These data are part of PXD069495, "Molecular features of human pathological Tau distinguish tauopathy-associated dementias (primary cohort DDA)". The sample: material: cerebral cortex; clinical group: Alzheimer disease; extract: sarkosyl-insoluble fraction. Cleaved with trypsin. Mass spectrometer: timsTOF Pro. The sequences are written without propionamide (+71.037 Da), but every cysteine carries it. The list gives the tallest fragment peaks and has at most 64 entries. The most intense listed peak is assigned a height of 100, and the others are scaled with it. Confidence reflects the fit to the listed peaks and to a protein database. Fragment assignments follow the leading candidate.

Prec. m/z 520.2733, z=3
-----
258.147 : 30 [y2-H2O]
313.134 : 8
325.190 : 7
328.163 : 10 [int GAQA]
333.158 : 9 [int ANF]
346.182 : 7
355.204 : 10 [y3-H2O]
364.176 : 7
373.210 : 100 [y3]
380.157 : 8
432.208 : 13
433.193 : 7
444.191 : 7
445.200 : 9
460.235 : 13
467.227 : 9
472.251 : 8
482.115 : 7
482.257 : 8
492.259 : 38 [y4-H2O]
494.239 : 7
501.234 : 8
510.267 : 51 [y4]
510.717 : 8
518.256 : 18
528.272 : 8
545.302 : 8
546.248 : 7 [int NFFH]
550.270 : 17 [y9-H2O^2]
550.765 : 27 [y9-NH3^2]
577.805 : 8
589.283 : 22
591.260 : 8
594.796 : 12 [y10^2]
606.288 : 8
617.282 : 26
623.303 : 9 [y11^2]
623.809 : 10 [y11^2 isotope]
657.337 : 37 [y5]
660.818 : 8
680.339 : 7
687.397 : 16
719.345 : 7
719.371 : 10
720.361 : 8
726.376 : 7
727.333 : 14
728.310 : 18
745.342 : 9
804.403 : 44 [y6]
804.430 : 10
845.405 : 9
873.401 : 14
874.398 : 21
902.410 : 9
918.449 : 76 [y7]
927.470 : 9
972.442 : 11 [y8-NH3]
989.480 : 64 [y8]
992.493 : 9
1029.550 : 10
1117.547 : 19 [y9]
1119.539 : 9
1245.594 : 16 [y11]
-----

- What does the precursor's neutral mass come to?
  That works out to 1557.798 Da: (m/z − 1.00728) × 3.

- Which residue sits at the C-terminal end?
  Lysine, K.

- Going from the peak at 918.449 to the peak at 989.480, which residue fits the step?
  Here the gap is 71.031, a match for alanine (A) with its residue mass of 71.037.

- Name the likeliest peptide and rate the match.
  {"LSLGAQANFFHPEK": "99%"}

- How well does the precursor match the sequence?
  The expected m/z is 520.2719, making the error +2.6 ppm.

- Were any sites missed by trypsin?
  Missed sites: 0.

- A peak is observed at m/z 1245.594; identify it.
  The ion at m/z 1245.594 is y11, corresponding to the last 11 residues (GAQANFFHPEK), charge 1+.

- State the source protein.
  ARF GTPase-activating protein GIT1 (GIT1, Q9Y2X7), residues 153 to 166; number of other genes with the same peptide: 1.